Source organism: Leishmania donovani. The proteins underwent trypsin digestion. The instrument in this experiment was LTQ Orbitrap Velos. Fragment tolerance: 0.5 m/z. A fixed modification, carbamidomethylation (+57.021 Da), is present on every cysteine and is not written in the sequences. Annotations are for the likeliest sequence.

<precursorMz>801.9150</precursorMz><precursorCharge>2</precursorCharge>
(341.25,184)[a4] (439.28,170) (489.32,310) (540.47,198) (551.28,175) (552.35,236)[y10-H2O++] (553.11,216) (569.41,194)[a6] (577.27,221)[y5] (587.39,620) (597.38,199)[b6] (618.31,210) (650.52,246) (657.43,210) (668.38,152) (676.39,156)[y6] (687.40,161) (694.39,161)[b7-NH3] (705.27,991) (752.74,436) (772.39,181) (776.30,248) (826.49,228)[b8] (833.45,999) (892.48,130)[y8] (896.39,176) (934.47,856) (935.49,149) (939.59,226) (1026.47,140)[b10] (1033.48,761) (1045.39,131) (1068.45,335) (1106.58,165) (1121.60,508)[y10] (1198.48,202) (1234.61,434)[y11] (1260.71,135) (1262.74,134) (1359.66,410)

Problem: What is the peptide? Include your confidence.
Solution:
1. LAAILDNDTVSDVEK, very likely
2. QVLDIVTGASEDAQR as its M+1 isotope, long shot
Different peptides fit this precursor.